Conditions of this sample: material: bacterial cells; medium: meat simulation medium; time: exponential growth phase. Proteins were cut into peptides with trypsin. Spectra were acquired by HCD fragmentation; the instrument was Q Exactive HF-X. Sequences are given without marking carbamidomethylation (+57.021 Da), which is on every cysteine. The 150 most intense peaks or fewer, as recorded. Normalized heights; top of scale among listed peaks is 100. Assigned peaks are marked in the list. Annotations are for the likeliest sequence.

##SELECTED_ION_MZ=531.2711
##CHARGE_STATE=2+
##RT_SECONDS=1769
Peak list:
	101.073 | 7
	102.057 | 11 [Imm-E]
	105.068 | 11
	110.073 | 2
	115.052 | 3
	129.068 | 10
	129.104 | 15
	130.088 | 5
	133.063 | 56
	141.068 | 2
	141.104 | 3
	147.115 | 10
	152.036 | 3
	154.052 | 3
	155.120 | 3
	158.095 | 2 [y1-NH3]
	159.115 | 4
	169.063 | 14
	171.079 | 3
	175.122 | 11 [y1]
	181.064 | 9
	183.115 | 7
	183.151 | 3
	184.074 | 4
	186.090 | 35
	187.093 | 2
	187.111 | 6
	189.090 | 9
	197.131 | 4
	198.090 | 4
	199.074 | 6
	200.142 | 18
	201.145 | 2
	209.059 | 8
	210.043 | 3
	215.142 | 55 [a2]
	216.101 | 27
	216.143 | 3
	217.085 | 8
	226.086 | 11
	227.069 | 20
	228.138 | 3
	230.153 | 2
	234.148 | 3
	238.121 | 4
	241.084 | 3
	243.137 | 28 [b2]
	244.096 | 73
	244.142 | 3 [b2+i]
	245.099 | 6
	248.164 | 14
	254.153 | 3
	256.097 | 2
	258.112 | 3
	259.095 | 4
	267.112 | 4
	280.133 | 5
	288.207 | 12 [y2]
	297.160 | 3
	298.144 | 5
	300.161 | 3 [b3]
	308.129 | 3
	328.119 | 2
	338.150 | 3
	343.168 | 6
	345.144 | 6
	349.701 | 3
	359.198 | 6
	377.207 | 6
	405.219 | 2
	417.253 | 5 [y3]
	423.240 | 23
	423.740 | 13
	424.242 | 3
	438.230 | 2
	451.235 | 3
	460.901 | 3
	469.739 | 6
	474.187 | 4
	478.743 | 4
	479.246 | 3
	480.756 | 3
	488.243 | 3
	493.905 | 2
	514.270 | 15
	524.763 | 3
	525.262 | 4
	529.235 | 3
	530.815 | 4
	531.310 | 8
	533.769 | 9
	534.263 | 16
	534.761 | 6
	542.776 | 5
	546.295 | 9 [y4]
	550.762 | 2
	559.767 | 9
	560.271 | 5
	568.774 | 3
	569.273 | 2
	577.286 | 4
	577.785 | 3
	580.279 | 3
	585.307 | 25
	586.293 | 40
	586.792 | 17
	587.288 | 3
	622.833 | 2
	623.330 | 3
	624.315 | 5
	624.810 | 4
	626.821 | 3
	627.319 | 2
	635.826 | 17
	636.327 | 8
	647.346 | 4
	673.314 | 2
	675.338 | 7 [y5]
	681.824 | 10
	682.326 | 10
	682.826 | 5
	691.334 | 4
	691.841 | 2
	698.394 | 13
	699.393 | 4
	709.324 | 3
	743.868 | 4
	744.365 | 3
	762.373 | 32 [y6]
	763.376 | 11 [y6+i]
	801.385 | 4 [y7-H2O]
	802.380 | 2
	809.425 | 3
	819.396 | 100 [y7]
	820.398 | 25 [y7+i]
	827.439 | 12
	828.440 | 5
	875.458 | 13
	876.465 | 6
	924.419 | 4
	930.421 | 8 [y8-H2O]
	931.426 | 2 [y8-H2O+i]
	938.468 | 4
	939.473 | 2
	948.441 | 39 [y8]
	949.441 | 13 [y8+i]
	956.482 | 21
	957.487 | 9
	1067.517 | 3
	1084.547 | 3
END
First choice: IEGSEEEIR
Assignment confidence: 0.90
Monoisotopic mass: 1060.5037 Da
Mass error: +22.6 ppm
Explained intensity: 28%
Bond coverage: 8 of 8
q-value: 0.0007
Taxon: Carnobacterium divergens
Order not shown by the fragments: none